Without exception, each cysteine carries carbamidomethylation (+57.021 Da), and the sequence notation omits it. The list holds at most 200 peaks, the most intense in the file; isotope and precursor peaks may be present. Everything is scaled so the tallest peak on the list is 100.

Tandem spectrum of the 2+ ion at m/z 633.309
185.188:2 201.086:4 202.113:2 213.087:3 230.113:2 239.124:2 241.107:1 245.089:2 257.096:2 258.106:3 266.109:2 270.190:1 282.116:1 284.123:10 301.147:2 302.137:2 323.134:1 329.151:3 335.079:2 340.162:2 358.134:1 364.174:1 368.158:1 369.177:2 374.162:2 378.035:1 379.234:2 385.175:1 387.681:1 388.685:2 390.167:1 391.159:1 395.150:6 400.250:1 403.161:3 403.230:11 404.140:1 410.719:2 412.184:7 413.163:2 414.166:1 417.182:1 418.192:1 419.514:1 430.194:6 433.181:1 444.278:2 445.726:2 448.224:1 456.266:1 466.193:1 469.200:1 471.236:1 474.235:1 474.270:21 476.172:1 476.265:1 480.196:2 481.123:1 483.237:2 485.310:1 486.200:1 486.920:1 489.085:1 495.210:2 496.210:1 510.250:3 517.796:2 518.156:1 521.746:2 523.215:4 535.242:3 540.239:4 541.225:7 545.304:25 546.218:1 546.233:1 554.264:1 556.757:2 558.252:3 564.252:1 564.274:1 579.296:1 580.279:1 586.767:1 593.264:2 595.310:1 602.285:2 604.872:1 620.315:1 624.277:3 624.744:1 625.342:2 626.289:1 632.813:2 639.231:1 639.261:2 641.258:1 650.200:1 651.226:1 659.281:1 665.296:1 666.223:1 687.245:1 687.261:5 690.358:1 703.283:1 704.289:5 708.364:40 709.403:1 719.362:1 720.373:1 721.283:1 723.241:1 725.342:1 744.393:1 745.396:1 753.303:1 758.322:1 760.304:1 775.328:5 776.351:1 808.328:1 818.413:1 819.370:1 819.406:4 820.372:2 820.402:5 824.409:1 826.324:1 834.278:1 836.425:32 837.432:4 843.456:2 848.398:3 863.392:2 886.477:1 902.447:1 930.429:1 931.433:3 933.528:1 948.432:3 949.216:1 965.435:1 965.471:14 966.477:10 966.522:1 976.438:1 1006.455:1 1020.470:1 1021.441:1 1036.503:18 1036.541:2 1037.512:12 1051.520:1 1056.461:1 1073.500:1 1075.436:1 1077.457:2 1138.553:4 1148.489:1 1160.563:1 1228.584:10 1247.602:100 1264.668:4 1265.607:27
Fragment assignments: 403.230 y3 +LDR, 474.270 y4 +A, 545.304 y5 +A, 708.364 y6 +Y, 836.425 y7 +Q, 965.471 y8 +E, 483.237 y8++, 1036.503 y9 +A, 230.113 b2 +QT, 301.147 b3 +A, 430.194 b4 +E, 558.252 b5 +Q, 863.392 b8 +YAA, 690.358 y6-H2O, 818.413 y7-H2O, 819.406 y7-NH3, 948.432 y8-NH3, 474.235 y8-H2O++, 213.087 b2-NH3, 284.123 b3-NH3, 412.184 b4-H2O, 413.163 b4-NH3, 540.239 b5-H2O, 541.225 b5-NH3, 704.289 b6-NH3, 775.328 b7-NH3, 1073.500 b10-H2O, 1265.607 prec, 201.086 AE internal, 258.106 EQ internal, 302.137 TAE internal, 820.402 y7-NH3 13C, 837.432 y7 13C, 966.477 y8 13C, 1037.512 y9 13C
Call: QTAEQYAALDR, 0.99
Modifications: none
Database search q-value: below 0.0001
Protein match: Lipid-A-disaccharide synthase (lpxB, A0A0H3C7X4)
Measured neutral mass: 1264.603 Da
Order not shown by the fragments: Q1-T2, L9-R11

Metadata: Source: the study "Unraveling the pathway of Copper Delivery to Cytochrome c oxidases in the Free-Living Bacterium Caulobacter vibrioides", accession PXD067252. Species: Caulobacter vibrioides NA1000. Conditions of this sample: strain: NA1000; material: whole cells. The protease used was trypsin. The data come from timsTOF Pro.